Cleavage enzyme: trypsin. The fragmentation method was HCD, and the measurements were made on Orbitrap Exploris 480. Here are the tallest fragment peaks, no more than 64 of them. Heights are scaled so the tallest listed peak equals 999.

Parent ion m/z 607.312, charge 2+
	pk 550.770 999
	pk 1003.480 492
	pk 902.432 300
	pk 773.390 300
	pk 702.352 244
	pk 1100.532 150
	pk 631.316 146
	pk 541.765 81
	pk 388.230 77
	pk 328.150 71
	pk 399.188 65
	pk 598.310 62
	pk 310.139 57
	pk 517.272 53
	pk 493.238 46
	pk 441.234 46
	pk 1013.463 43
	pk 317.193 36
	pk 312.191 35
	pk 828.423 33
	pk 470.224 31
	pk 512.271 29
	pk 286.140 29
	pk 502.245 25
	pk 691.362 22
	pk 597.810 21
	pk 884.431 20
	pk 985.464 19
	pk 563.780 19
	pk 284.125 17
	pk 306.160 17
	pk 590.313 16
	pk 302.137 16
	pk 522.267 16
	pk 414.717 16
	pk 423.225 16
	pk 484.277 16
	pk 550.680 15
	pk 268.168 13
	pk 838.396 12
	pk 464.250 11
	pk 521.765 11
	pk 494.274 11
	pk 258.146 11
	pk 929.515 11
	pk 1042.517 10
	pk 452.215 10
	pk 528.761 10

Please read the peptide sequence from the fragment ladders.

Given a precursor m/z of 607.312 and a charge of 2+, the neutral mass equals 1212.609 Da.

Series: y; read from: C-terminus; start: water plus a proton (19.018):
y 317.193: +298.175 = an unread stretch
y 388.230: +71.037 = A
y 517.272: +129.042 = E
y 631.316: +114.044 = N
y 702.352: +71.036 = A
y 773.390: +71.038 = A
y 902.432: +129.042 = E
y 1003.480: +101.048 = T
y 1100.532: +97.052 = P
Last y ion to whole peptide (MH+): 113.08 = L/I

Take a proton (1.007) as the start and read the b series from the N-terminus:
b 312.191: +311.184 = an unread stretch
b 441.234: +129.043 = E
b 512.271: +71.037 = A

These steps get as far as LPTEAANEA(298.175 Da), leaving the gaps open. Mass does not tell L from I, so L stands for either.

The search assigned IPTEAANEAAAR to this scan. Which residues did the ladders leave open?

- AAR: calculated 298.175, observed 298.175
Total: 1212.610 Da calculated, 1212.609 Da from the precursor.

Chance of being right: 0.99
Peak assignments:
- 284.125: internal TEA-H2O
- 302.137: internal TEA
- 310.139: internal PTE-H2O
- 312.191: b3
- 317.193: y3
- 328.150: internal PTE
- 388.230: y4
- 399.188: internal PTEA
- 423.225: b4-H2O
- 441.234: b4
- 470.224: internal PTEAA
- 484.277: a5
- 493.238: y10-H2O²⁺
- 502.245: y10²⁺
- 512.271: b5
- 517.272: y5
- 541.765: y11-H2O²⁺
- 550.770: y11²⁺
- 598.310: p-H2O²⁺
- 631.316: y6
- 702.352: y7
- 773.390: y8
- 902.432: y9
- 985.464: y10-H2O
- 1003.480: y10
- 1100.532: y11
Another precursor seems to contribute: GIDVHTGSAVEK, charge 2, m/z 606.81; its peaks: b3 286.140, b5 522.267, y6 590.313, y7 691.362, y8 828.423, y10 1042.517